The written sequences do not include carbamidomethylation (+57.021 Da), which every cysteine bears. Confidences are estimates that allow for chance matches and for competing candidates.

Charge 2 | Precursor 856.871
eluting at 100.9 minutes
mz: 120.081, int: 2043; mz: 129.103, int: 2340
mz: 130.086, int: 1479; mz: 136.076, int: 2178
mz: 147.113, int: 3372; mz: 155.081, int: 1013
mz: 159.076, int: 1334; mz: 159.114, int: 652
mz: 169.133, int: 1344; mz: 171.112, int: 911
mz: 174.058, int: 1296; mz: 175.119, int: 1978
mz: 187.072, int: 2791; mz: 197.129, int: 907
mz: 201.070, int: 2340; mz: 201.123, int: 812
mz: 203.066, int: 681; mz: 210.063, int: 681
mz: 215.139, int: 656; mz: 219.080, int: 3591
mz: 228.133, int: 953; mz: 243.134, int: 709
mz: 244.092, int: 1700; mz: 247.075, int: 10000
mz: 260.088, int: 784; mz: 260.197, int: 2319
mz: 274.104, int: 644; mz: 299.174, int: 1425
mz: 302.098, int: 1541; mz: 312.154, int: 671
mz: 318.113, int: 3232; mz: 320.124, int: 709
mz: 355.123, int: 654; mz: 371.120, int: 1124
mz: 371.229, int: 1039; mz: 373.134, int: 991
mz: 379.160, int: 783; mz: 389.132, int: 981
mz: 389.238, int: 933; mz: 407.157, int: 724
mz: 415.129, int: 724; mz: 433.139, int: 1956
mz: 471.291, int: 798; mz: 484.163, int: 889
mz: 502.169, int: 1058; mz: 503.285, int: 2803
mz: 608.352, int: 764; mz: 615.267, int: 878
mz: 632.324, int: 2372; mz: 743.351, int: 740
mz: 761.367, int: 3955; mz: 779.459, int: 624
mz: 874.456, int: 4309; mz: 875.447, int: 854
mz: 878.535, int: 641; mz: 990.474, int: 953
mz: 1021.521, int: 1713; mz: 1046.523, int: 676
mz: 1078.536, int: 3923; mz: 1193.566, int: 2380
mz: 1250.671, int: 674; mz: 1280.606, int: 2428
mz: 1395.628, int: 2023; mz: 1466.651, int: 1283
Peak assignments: 120.081: imm F | 129.103: y1-H2O+ | 130.086: y1-NH3+ | 147.113: y1+ | 159.076: DA-CO internal | 187.072: DA internal | 203.066: DS internal | 215.139: IE-CO internal | 219.080: a2+ | 243.134: IE internal | 244.092: EN internal | 247.075: b2+ | 260.088: SDG internal | 260.197: y2+ | 274.104: ADS internal | 302.098: DAD internal | 318.113: b3+ | 320.124: DGF internal | 355.123: EEN-H2O internal | 371.229: y3-H2O+ | 373.134: EEN internal | 389.132: DADS internal | 389.238: y3+ | 407.157: SDGF internal | 415.129: b4-H2O+ | 433.139: b4+ | 503.285: y4+ | 632.324: y5+ | 743.351: y6-H2O+ | 761.367: y6+ | 874.456: y7+ | 1021.521: y8+ | 1078.536: y9+ | 1193.566: y10+ | 1280.606: y11+ | 1395.628: y12+ | 1466.651: y13+
Peptide matches:
1. MDADSDGFIEENELK (99%)
PTMs: none; Formula: C71H109N17O30S; Monoisotopic mass: 1711.7247 Da; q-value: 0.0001; Source protein: Reticulocalbin-3 (calu-1, G5EBH7); Protein positions: 72-86

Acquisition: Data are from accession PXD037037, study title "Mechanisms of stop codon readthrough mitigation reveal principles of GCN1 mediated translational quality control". Species in the dataset: Caenorhabditis elegans and Homo sapiens. Cleaved with trypsin. MS instrument: Q Exactive HF | fragmentation: HCD.